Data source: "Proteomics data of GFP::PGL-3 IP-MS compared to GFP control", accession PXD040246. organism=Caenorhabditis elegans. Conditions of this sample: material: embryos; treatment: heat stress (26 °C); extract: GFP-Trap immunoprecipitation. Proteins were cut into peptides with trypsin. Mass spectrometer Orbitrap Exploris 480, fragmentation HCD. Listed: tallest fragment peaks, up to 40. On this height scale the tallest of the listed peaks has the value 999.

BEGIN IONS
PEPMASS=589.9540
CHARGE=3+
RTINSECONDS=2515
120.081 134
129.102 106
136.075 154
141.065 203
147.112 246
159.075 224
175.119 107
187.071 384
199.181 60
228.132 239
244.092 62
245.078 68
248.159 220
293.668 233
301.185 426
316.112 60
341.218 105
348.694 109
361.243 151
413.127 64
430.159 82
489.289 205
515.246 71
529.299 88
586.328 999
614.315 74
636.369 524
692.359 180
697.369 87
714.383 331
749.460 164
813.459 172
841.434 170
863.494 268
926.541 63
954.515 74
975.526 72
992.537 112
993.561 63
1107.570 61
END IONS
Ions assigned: 147.112 y1+ +K | 301.185 y3+ +PG | 529.299 y5+ +ID | 692.359 y6+ +Y | 159.075 b2+ +AS | 129.102 y1-H2O+ | 141.065 b2-H2O+ | 120.081 imm(F) | 136.075 imm(Y)
First choice: ASSFEPESQLYIDPGK
Estimated confidence: strong, 90%
Formula: C79H118N18O28
Calculated monoisotopic mass: 1766.8363 Da
Cleavages seen: 5 of 15
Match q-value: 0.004
Observed mass: 1766.840 Da
Residues the ladder does not order: A1-S2, S3-L10, I12-D13, P14-G15